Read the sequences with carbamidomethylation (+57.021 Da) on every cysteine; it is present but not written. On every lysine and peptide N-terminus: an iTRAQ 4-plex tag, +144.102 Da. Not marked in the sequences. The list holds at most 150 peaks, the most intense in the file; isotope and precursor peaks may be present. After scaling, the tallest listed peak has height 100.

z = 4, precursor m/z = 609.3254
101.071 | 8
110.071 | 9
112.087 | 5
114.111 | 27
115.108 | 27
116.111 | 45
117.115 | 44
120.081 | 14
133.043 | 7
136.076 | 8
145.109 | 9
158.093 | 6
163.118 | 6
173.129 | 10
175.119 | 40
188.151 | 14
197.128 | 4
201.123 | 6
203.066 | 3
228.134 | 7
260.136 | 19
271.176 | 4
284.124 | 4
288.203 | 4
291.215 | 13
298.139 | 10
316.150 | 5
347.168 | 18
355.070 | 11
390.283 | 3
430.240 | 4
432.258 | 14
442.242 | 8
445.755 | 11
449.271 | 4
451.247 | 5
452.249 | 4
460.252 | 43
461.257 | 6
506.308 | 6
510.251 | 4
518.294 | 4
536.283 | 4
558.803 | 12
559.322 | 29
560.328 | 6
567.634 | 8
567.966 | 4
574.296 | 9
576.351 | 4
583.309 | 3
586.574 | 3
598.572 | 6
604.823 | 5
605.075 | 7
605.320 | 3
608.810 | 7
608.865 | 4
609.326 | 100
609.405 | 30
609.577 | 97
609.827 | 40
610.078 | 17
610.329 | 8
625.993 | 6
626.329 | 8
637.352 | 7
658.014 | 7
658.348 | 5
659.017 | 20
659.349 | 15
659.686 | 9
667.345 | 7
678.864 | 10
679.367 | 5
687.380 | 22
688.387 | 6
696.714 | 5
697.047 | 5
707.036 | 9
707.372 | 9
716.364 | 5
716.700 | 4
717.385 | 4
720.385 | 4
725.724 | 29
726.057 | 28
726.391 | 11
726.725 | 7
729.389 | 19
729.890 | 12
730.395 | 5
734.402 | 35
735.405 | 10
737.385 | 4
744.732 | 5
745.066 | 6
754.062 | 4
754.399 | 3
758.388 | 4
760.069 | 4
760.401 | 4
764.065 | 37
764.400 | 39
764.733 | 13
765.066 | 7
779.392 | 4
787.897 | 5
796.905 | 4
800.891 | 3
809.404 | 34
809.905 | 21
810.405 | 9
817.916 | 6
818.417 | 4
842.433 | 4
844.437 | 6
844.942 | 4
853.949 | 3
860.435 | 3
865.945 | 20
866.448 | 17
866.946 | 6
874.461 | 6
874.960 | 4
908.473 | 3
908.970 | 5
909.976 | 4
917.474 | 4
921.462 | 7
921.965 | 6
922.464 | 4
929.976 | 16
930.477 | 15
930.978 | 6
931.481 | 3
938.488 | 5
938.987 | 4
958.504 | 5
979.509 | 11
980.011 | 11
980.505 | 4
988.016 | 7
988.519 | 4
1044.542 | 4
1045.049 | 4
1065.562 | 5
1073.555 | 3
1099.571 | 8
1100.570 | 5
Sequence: DSIVQLCTTRPERPMAFLR
Estimated confidence: firm
Other possibilities: none in contention
Molecular formula: C102[13C]3H176N31[15N]O30S2
Monoisotopic mass: 2433.2743 Da
Backbone bonds with an ion: 14 of 18
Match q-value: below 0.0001
Precursor neutral mass: 2433.272 Da
Fragment ions: 609.326 prec++++, 609.577 prec++++ 13C, 116.111 reporter, 117.115 reporter, 460.252 b3, 175.119 y1, 609.827 prec++++ 13C2, 734.402 y6, 809.404 y13-NH3++, 559.322 b4, 725.724 y18+++, 726.057 y18+++ 13C, 115.108 reporter, 114.111 reporter, 687.380 b5, 809.905 y13-NH3++ 13C, 659.017 y16+++, 865.945 y14-NH3++, 729.389 y12-NH3++, 260.136 b1, 347.168 b2, 610.078 prec++++ 13C3, 866.448 y14-NH3++ 13C, 929.976 y15-NH3++, 659.349 y16+++ 13C, 930.477 y15-NH3++ 13C, 120.081 imm. F, 432.258 a3, 729.890 y12-NH3++ 13C, 558.803 y9++, 726.391 y18+++ 13C2, 445.755 y7++, 979.509 y16-NH3++, 980.011 y16-NH3++ 13C, 678.864 y11-NH3++, 173.129 SI-CO internal, 735.405 y6 13C, 659.686 y16+++ 13C2, 810.405 y13-NH3++ 13C2, 145.109 whole tag, 1099.571 y9-NH3, 567.634 b13+++, 626.329 y15+++ 13C, 101.071 imm. Q, 442.242 b3-H2O, 605.075 prec-NH3++++, 133.043 imm. C(cam), 988.016 y16++, 228.134 VQ internal, 726.725 y18+++ 13C3, 667.345 b16+++, 637.352 y5, 866.946 y14-NH3++ 13C2, 506.308 y4, 461.257 b3 13C, 930.978 y15-NH3++ 13C2, 158.093 y1-NH3, 201.123 SI internal, 688.387 b5 13C, 625.993 y15+++, 817.916 y13++, 560.328 b4 13C, 874.461 y14++, 1100.570 y9-NH3 13C, 696.714 y17+++, 716.364 b17+++, 938.488 y15++, 697.047 y17+++ 13C, 604.823 prec-H2O++++, 730.395 y12-NH3++ 13C2, 679.367 y11-NH3++ 13C, 112.087 imm. R-NH3, 988.519 y16++ 13C, 567.966 b13+++ 13C, 716.700 b17+++ 13C, 938.987 y15++ 13C, 842.433 b13-NH3++, 271.176 y2-NH3, 818.417 y13++ 13C, 874.960 y14++ 13C, 754.062 b18+++, 980.505 y16-NH3++ 13C2, 288.203 y2, 754.399 b18+++ 13C, 583.309 y14+++, 931.481 y15-NH3++ 13C3

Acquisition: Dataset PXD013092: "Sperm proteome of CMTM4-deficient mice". Organism(s): Mus musculus. Conditions of this sample: material: sperm; itraq mix: Cmtm4 knockout and wild type. For digestion, trypsin was used. The instrument used was Q Exactive.